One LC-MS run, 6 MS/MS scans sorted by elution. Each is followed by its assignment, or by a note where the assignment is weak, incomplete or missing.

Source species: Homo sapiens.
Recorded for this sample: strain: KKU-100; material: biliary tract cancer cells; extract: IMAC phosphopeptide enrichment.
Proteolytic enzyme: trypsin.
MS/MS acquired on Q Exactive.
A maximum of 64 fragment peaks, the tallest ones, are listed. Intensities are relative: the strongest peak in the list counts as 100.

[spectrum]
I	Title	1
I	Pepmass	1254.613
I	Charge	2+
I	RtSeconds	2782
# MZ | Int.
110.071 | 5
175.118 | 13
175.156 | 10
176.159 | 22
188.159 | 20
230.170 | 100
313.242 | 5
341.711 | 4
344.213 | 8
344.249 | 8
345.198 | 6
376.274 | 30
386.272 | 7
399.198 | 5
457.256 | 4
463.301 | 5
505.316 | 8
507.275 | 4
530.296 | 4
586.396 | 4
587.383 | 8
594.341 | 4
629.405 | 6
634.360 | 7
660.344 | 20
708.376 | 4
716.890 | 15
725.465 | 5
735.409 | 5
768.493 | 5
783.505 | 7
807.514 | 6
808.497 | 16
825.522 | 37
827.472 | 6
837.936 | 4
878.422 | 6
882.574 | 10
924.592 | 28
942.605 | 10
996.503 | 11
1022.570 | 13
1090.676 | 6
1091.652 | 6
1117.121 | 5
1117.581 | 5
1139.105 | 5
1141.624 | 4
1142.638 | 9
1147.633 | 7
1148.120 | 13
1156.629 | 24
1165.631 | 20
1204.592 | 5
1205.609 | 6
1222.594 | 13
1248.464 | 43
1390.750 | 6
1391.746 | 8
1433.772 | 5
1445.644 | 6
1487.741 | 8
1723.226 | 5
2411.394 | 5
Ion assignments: 230.17 tag ion, 825.52 b5-H3PO4, 376.27 y1, 1222.59 y9, 996.50 y7, 505.32 y2, 1487.74 y12-H3PO4, 634.36 y3, 386.27 b1, 1205.61 precursor-H3PO4^2+, 629.41 b3, 735.41 y4, 725.47 b4-NH3, 1204.59 y9-H2O
Peptide matches:
1. [+229.1629]-RSRLT[+79.9663]PVS[+79.9663]PESSSTEEK[+229.1629] (95%)
Calculated mass: 2507.2076 Da | Explained intensity: 34% | Measured neutral mass: 2507.211 Da

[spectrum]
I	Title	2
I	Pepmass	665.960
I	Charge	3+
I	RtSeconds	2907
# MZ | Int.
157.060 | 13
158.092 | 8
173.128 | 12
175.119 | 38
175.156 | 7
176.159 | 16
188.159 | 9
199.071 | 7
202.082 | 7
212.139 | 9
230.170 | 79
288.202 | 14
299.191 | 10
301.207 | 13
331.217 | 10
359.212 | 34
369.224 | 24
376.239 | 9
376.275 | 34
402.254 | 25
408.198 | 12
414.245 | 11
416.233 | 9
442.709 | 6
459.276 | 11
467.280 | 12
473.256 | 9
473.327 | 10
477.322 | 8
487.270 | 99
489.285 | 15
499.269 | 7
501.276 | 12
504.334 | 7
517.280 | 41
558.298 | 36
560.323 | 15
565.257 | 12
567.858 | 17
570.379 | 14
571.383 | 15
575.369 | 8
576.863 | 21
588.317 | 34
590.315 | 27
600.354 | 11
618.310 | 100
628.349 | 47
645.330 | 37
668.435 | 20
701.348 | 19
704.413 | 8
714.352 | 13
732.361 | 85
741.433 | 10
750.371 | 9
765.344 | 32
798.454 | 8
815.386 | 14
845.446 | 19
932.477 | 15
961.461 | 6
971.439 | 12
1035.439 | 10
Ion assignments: 618.31 b3, 487.27 b2, 732.36 y8-H3PO4, 230.17 tag ion, 175.12 y1, 645.33 y7-H3PO4, 558.30 y6-H3PO4, 359.21 b1, 765.34 b4, 590.32 a3, 845.45 y9-H3PO4, 701.35 b4-CH4SO, 932.48 y10-H3PO4, 288.20 y2, 815.39 b5-CH4SO, 501.28 y5-H3PO4, 459.28 a2, 414.25 y4-H3PO4, 331.22 a1, 1035.44 b7-H2O, 158.09 y1-NH3, 202.08 int. NS
Peptide matches:
1. [+229.1629]-EQMM[+15.9949]NSSISSGSGS[+79.9663]LR (90%)
2. [+229.1629]-EQMM[+15.9949]NSSISSGS[+79.9663]GSLR (10%)
Calculated mass: 1994.8641 Da | Explained intensity: 54% | Measured neutral mass: 1994.858 Da

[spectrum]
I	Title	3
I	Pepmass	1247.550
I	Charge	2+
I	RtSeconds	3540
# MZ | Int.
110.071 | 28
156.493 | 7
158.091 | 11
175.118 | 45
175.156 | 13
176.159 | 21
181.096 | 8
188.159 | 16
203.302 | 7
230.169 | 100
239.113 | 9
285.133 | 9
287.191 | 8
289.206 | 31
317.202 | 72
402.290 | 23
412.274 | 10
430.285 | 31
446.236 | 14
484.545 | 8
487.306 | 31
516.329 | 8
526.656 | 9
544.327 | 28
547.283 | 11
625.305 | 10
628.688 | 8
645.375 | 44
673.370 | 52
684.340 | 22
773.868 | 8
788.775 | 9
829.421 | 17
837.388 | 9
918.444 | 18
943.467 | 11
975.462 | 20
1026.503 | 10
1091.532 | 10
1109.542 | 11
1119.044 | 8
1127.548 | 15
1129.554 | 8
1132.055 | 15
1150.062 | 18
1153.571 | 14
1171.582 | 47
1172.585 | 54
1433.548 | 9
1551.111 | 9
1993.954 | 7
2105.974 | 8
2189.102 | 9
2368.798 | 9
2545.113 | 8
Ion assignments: 230.17 tag ion, 317.20 b1, 1172.59 y11 isotope, 673.37 b5, 1171.58 y11, 175.12 y1, 645.38 a5, 487.31 b3, 430.29 b2, 289.21 a1, 544.33 b4, 110.07 Imm-H, 402.29 a2, 684.34 y6, 975.46 y9, 918.44 y8, 829.42 b7-H3PO4, 446.24 y4, 1153.57 y11-H2O, 547.28 y5, 943.47 b9-H3PO4, 158.09 y1-NH3, 625.31 int. PVGSFH, 412.27 b2-H2O, 285.13 int. FH, 239.11 int. HT, 516.33 a4
Peptide matches:
1. [+229.1629]-SLGGESS[+79.9663]GGTT[+79.9663]PVGSFHTEAAR (45%)
2. [+229.1629]-SLGGES[+79.9663]SGGTT[+79.9663]PVGSFHTEAAR (35%)
3. [+229.1629]-SLGGESSGGT[+79.9663]T[+79.9663]PVGSFHTEAAR (10%)
Measured neutral mass: 2493.085 Da

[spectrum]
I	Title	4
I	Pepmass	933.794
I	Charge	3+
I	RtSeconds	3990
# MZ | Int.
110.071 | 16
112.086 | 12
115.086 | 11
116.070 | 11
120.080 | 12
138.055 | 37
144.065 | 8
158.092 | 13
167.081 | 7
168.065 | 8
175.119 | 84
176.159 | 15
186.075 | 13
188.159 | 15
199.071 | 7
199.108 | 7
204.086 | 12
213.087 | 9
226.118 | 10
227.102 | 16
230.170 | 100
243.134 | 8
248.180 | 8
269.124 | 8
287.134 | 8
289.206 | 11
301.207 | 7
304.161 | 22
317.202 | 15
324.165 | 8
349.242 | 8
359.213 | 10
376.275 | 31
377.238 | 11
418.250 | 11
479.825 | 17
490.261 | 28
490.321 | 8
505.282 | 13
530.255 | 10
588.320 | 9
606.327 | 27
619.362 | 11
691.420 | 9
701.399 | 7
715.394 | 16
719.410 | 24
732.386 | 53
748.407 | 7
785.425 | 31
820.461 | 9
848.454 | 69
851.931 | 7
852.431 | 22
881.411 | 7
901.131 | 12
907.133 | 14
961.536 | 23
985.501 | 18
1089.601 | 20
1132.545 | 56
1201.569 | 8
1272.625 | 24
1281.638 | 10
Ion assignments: 230.17 tag ion, 175.12 y1, 848.45 b6, 1132.55 y10, 732.39 y6, 785.43 b13-H3PO4^2+, 490.26 y4, 606.33 b4, 719.41 b5, 961.54 b7, 304.16 y2, 1089.60 b8, 985.50 b17-H3PO4^2+, 715.39 b11^2+, 317.20 b1, 158.09 y1-NH3, 505.28 b3, 901.13 precursor-H3PO4^3+, 112.09 Imm-R-NH3, 289.21 a1, 418.25 b2, 226.12 int. QP, 691.42 a5, 820.46 a6, 588.32 b4-H2O, 287.13 y2-NH3, 243.13 int. LE, 1201.57 y11-H3PO4, 701.40 b5-H2O, 199.11 int. PT
Peptide matches:
1. [+229.1629]-STSTLEIQPSRAS[+79.9663]PTSDIESVER (99%)
Calculated mass: 2798.3538 Da | Explained intensity: 63% | Measured neutral mass: 2798.360 Da

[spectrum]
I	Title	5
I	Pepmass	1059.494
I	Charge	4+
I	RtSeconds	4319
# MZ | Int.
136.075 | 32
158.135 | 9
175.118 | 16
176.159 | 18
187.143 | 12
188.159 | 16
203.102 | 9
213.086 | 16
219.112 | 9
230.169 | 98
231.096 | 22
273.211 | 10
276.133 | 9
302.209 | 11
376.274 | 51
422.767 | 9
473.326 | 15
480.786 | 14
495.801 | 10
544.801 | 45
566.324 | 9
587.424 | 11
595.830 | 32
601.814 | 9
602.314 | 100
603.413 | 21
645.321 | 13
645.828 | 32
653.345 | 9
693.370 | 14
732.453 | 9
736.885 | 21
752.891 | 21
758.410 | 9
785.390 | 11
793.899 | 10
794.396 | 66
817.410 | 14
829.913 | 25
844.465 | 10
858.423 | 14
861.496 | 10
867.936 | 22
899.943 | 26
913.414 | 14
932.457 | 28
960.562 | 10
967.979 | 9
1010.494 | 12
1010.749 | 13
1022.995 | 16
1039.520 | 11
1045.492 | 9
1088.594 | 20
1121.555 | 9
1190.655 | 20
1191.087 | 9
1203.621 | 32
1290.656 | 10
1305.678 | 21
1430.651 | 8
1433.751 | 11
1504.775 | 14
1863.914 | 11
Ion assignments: 602.31 b6^2+, 230.17 tag ion, 794.40 b10-H3PO4^2+, 376.27 y1, 544.80 b5^2+, 645.83 b7^2+, 595.83 y8^2+, 1203.62 b6, 136.08 Imm-Y, 932.46 y14^2+, 829.91 b11-H3PO4^2+, 231.10 int. ET, 867.94 y13^2+, 752.89 y11^2+, 1305.68 y9, 736.89 b9-H3PO4^2+, 603.41 y3, 1088.59 b5, 1190.66 y8, 213.09 int. ET-H2O, 817.41 y12^2+, 1504.78 y11, 693.37 b8-H2O^2+, 480.79 y6^2+, 858.42 b12-H3PO4^2+, 1039.52 y16^2+, 302.21 y3^2+, 587.42 b1, 1863.91 y14, 1290.66 b7, 844.47 y5-NH3, 861.50 y5, 960.56 y6, 732.45 y4, 653.35 y9^2+, 422.77 b3^2+, 1191.09 y19-H3PO4^2+, 203.10 int. ET-CO
Peptide matches:
1. [+229.1629]-K[+229.1629]QEEDDSLS[+79.9663]DAGT[+79.9663]YTIETEAQDTEVEEARK[+229.1629] (55%)
2. [+229.1629]-K[+229.1629]QEEDDSLS[+79.9663]DAGTY[+79.9663]TIETEAQDTEVEEARK[+229.1629] (25%)
3. [+229.1629]-K[+229.1629]QEEDDSLS[+79.9663]DAGTYT[+79.9663]IETEAQDTEVEEARK[+229.1629] (15%)
Measured neutral mass: 4233.947 Da

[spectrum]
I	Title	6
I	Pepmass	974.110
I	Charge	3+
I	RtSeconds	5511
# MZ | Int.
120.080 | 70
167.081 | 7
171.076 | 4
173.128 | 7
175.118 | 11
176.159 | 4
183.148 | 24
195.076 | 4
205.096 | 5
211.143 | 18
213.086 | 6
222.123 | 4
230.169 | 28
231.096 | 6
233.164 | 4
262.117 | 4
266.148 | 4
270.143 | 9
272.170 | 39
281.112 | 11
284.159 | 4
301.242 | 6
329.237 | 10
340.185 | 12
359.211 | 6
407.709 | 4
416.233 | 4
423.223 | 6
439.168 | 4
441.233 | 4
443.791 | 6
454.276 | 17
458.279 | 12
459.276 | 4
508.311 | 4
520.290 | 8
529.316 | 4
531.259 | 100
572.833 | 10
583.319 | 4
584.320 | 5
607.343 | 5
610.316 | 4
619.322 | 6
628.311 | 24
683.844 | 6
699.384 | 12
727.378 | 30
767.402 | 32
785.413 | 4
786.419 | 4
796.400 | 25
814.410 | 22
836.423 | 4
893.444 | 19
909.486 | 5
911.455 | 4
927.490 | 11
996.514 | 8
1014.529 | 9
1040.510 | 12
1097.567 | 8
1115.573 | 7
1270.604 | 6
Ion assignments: 531.26 b3, 120.08 Imm-F, 272.17 y2, 767.40 y7-H3PO4, 727.38 b5, 230.17 tag ion, 796.40 b6-H2O, 183.15 int. PL-CO, 628.31 b4, 814.41 b6, 211.14 int. PL, 454.28 y4-H3PO4, 340.19 int. PLE, 699.38 a5, 175.12 y1, 927.49 b7, 1014.53 b8, 996.51 b8-H2O, 1097.57 b9-H2O, 1115.57 b9, 213.09 int. DP, 359.21 b1, 909.49 b7-H2O, 205.10 int. FG, 441.23 int. TPLE, 786.42 a6, 911.46 y9-H3PO4, 284.16 int. PVS, 266.15 int. PVS-H2O, 416.23 b2, 439.17 y3, 583.32 y5-H3PO4
Peptide matches:
1. [+229.1629]-EGDPVSLSTPLET[+79.9663]EFGSPSELS[+79.9663]PR (70%)
2. [+229.1629]-EGDPVSLSTPLETEFGS[+79.9663]PSELS[+79.9663]PR (20%)
3. [+229.1629]-EGDPVSLST[+79.9663]PLETEFGSPSELS[+79.9663]PR (5%)
Measured neutral mass: 2919.308 Da